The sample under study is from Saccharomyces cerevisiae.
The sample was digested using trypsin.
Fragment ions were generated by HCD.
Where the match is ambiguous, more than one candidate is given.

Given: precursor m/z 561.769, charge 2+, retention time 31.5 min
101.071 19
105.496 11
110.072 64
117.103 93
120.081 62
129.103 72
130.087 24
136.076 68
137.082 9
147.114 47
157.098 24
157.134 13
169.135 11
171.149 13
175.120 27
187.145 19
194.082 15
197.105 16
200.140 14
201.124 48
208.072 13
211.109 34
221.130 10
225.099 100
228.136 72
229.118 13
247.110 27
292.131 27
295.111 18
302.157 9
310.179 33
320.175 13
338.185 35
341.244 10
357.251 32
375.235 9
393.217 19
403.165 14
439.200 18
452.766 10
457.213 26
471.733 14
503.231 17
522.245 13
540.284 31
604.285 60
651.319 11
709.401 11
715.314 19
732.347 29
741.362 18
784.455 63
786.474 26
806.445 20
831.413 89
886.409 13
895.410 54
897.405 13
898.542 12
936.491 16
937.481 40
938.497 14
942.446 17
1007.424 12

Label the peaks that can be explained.
  147.11 y1 +K
  310.18 y2 +Y
  457.21 y3 +M[Oxidation]
  604.29 y4 +F
  732.35 y5 +Q
  895.41 y6 +Y
  228.14 b2 +VQ
  129.10 y1-H2O
  130.09 y1-NH3
  393.22 y3-CH4SO
  540.28 y4-CH4SO
  715.31 y5-NH3
  831.41 y6-CH4SO
  211.11 b2-NH3
  200.14 a2
  439.20 int(YQF)
  101.07 immonium Q
  120.08 immonium F
  136.08 immonium Y

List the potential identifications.
VQYQFM[Oxidation]YK
Assignment confidence: 99%

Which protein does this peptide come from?
Altered inheritance of mitochondria protein 9, mitochondrial (AIM9, P40053), residues 480 to 487.

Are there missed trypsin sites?
There are none.

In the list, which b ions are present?
b2.

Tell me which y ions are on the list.
y1, y2, y3, y4, y5 and y6.